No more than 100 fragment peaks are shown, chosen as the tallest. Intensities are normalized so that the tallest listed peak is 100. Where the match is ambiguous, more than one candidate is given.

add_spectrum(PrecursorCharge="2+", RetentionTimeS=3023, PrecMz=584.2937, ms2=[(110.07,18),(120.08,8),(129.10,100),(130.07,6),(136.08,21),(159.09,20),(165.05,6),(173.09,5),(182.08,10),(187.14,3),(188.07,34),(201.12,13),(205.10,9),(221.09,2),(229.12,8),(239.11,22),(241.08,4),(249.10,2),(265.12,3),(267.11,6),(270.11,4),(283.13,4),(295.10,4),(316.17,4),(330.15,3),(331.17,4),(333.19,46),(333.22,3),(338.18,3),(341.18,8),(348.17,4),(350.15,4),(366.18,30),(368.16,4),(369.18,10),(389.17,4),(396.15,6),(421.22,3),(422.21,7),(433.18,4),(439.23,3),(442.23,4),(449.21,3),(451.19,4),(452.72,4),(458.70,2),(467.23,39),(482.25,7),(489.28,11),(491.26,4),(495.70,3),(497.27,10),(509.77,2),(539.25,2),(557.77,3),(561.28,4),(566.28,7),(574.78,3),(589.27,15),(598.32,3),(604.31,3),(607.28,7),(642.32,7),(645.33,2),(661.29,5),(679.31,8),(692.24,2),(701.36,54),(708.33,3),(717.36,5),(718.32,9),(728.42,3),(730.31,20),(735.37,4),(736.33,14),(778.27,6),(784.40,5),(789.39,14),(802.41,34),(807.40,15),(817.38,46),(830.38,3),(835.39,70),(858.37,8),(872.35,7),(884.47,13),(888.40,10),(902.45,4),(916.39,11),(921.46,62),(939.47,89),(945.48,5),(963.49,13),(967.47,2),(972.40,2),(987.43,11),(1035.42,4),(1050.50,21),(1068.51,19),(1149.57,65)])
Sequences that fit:
#1 VEHTPDGVKW (99%)
Precursor error: +0.7 ppm
Bonds covered: 9 of 9
From protein: Glycogen phosphorylase, brain form (PYGB, P11216)
Species: Homo sapiens
Stretches of unproven order: none
Labelled peaks: 110.07: imm(H), 159.09: imm(W), 201.12: a2, 205.10: y1, 229.12: b2, 239.11: int(HT), 249.10: int(EH-H2O), 267.11: int(EH), 270.11: int(PDG), 316.17: y2-NH3, 333.19: y2, 338.18: a3, 348.17: b3-H2O, 350.15: int(EHT-H2O), 366.18: b3, 368.16: int(EHT), 369.18: int(PDGV), 439.23: a4, 449.21: b4-H2O, 451.19: int(HTPD), 467.23: b4, 482.25: b9++, 489.28: y4, 497.27: int(PDGVK), 604.31: y5, 661.29: b6-H2O, 679.31: b6, 701.36: y6, 708.33: a7, 718.32: b7-H2O, 736.33: b7, 784.40: y7-H2O, 802.41: y7, 807.40: a8, 817.38: b8-H2O, 835.39: b8, 921.46: y8-H2O, 939.47: y8, 945.48: b9-H2O, 963.49: b9, 1050.50: y9-H2O, 1068.51: y9

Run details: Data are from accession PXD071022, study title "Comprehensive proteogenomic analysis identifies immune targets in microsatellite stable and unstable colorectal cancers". The sample analysed here came from Homo sapiens. Sample conditions: material: primary tumor tissue (sigmoid colon); clinical group: colon adenocarcinoma; extract: HLA class I peptides (W6/32 immunoprecipitation). Digestion: none; peptides measured without protease treatment. The mass spectrometer used for acquisition was Orbitrap Ascend.